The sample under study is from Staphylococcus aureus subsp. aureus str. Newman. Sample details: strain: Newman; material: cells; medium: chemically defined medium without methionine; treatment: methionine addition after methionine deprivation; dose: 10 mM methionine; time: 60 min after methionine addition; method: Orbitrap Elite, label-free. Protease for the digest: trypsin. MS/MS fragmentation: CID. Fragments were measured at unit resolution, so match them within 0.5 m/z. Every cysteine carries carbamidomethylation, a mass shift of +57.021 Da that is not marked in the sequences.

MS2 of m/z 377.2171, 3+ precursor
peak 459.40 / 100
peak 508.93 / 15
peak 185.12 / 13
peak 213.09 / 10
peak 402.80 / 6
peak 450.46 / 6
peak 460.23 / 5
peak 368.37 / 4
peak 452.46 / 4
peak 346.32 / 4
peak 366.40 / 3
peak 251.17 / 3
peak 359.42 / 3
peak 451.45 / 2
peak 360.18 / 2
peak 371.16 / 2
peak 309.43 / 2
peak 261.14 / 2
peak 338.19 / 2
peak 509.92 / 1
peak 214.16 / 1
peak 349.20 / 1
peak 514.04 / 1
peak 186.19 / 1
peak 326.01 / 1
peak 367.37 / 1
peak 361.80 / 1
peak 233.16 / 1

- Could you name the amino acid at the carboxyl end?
  Arginine (R)

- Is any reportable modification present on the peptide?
  No, there is none to report.

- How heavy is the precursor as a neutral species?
  1128.629 Da, calculated as (m/z − 1.00728) × 3.

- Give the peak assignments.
  - y7 2+, 459.40
- y8 2+, 508.93
- a2, 185.12
- b2, 213.09
- y6 2+, 402.80
- y5 2+, 346.32

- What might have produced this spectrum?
  LVILHSEYR
How sure: 0.99
Competing matches: nothing close

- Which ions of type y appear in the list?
  y5, y6, y7 and y8.